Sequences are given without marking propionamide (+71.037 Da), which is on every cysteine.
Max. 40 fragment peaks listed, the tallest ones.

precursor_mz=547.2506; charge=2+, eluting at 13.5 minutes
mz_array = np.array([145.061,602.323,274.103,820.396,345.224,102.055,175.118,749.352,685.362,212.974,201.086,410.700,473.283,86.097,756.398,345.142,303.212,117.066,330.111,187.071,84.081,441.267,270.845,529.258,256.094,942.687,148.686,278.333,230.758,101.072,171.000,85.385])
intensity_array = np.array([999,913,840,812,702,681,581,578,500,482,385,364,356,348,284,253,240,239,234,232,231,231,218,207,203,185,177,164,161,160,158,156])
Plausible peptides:
* SGEAM(ox)EQGLR | very strong, 99%
Molecular formula: C42H72N14O18S | Calculated mass: 1092.4870 Da | Mass error: -0.3 ppm | Share of listed intensity explained: 77% | Cleavages seen: 7 of 9 | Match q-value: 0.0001 | From protein: Uracil phosphoribosyltransferase homolog (UPRT, Q32LA4) | Location: 184-193 | Organism: Bos taurus | Order not fixed by the main ion series: S1-G2, G8-L9
Fragment annotation:
imm. L/I 86.097
imm. Q 101.072
imm. E 102.055
a2 117.066
b2 145.061
y1 175.118
int GE 187.071
int EA 201.086
b3-H2O 256.094
b3 274.103
b4 345.142
y3 345.224
y7++ 410.700
y4 473.283
y5 602.323
y6-CH4SO 685.362
y6 749.352
y7-CH4SO 756.398
y7 820.396

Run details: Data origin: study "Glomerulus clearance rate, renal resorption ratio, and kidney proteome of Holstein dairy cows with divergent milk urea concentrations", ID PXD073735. The specimen is from Bos taurus. Sample details: strain: German Holstein; material: kidney cortex and medulla; medium: total mixed ration, 15% crude protein. The protein sample was treated with trypsin for digestion. Spectra were acquired on Q Exactive HF.